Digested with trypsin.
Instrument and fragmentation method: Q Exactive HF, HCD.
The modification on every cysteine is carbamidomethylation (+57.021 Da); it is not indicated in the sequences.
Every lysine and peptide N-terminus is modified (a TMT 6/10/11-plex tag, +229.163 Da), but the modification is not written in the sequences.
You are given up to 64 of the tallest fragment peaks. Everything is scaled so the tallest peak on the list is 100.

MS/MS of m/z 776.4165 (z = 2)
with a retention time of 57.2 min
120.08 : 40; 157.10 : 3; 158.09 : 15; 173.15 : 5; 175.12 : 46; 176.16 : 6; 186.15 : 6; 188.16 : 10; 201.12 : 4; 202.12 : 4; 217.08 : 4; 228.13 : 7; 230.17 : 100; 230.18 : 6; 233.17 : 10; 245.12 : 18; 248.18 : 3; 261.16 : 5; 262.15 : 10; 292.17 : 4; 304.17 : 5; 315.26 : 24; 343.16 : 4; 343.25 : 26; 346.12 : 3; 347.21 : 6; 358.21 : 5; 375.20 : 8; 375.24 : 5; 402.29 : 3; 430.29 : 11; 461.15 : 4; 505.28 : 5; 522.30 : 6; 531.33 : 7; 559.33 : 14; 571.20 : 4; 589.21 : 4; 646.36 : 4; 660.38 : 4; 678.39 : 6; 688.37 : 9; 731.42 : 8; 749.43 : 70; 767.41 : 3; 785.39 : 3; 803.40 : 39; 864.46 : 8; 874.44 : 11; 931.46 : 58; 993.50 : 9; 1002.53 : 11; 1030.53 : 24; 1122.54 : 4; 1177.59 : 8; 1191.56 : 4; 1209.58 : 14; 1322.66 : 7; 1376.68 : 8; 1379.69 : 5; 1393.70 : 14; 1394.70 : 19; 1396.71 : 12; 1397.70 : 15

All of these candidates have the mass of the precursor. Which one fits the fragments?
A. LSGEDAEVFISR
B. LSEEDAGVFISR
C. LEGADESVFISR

LSEEDAGVFISR, candidate B. Matching the b and y ions to the spectrum gives 11 for A, 19 for B and 9 for C.

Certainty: confident, 99%
Peak assignments:
ion	m/z
tag ion	230.17
y_7	749.43
b_7	931.46
y_1	175.12
immonium F	120.08
b_5	803.40
b_1	343.25
b_8	1030.53
a_1	315.26
y_2-17	245.12
y_1-17	158.09
b_3	559.33
y_11	1209.58
a_8	1002.53
b_2	430.29
b_6	874.44
y_2	262.15
int. FI-28	233.17
b_4	688.37
y_9	993.50
y_8	864.46
b_9	1177.59
y_7-18	731.42
int. AGVF	375.20
int. AGV	228.13
a_3	531.33
y_6	678.39
y_4	522.30
int. GVF	304.17
y_3-17	358.21
int. FI	261.16
y_3	375.24
y_4-17	505.28
int. DAGV	343.16
y_10	1122.54
int. SEED	461.15
int. SE	217.08
int. IS	201.12
y_11-18	1191.56
y_6-18	660.38
int. GV	157.10
a_2	402.29
int. SEE	346.12
b_5-18	785.39
precursor-18(2+)	767.41